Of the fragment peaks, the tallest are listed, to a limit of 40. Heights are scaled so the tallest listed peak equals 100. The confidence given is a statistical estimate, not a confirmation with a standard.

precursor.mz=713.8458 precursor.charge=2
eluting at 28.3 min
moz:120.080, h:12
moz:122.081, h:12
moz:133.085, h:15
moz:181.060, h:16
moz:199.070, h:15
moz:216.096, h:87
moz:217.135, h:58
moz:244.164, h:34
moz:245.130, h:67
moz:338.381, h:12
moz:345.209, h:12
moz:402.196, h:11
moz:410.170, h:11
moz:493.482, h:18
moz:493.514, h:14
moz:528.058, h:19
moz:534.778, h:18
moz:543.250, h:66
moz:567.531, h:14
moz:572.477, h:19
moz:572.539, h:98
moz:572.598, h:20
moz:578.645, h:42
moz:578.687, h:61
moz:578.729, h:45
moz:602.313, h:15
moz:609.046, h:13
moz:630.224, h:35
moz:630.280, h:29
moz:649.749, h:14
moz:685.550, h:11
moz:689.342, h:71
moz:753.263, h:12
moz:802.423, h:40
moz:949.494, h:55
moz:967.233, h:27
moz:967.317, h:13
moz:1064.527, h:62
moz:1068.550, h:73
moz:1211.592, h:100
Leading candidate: SQFDFLSEQTPK (very strong)
PTMs: none
Calculated monoisotopic mass: 1425.6776 Da
Precursor mass error: -0.4 ppm
Intensity explained: 37%
Backbone bonds with an ion: 8 of 11
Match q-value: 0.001
Precursor neutral mass: 1425.677 Da
Ions assigned: 244.164 y2+; 345.209 y3+; 602.313 y5+; 689.342 y6+; 802.423 y7+; 949.494 y8+; 1064.527 y9+; 1211.592 y10+; 216.096 b2+; 199.070 b2-NH3+; 410.170 int. FDF; 120.080 imm. F

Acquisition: The sample was obtained from Spironucleus salmonicida. Sample details: extract: native anti-HA co-immunoprecipitation eluate. The digestion used trypsin. Mass spectrometer used: Orbitrap Fusion Lumos.